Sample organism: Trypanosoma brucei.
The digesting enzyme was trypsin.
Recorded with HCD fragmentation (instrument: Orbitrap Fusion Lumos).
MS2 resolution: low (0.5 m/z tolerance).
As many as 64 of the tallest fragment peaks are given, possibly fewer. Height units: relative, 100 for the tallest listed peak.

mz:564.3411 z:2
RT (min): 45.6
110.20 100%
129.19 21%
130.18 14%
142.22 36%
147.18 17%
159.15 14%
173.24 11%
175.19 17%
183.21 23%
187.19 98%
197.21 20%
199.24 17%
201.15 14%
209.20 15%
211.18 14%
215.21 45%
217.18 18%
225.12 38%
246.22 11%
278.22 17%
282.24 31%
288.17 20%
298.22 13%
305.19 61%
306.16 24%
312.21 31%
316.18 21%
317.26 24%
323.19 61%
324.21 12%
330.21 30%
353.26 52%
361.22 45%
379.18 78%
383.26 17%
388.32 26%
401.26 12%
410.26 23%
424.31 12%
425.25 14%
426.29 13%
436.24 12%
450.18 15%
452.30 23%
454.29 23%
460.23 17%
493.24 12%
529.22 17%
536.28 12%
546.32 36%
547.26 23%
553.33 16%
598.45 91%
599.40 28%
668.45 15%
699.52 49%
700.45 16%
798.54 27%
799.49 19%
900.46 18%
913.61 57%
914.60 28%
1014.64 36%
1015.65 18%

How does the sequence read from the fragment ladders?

The precursor is at m/z 564.3411, its charge is 2+, and its neutral mass is 1126.668 Da.

The y series goes from the C-terminus, and its starting value is water plus a proton (19.018):
y1 147.18: +128.16 = K/Q
y2 246.22: +99.04 = V
y3 317.26: +71.04 = A
y4 388.32: +71.06 = A
y6 598.45: +210.13 = a gap, perhaps L/I + P
y7 699.52: +101.07 = T
y8 798.54: +99.02 = V
y9 913.61: +115.07 = D
y10 1014.64: +101.03 = T
Last y -> MH+ (whole peptide): 113.03 = L/I

b series, read from the N-terminus, beginning at a proton (1.007):
b2 215.21: +214.20 = a gap, perhaps D + V, or L/I + T
b3 330.21: +115.00 = D

Partial sequence: LTDVT(210.13 Da)AAV(K/Q). L is written for L/I.

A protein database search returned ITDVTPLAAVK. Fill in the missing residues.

- PL: calculated 210.137, observed 210.13
The peptide's calculated mass is 1126.660 Da.

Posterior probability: 99%
Peak assignments: y1-18 (129.19) | y1 (147.18) | a2 (187.19) | b2-18 (197.21) | b2 (215.21) | y2 (246.22) | b3-18 (312.21) | y3 (317.26) | b3 (330.21) | y4 (388.32) | a4 (401.26) | y6 (598.45) | y6 13C (599.40) | y7 (699.52) | y7 13C (700.45) | y8 (798.54) | y9 (913.61) | y9 13C (914.60) | y10 (1014.64) | y10 13C (1015.65)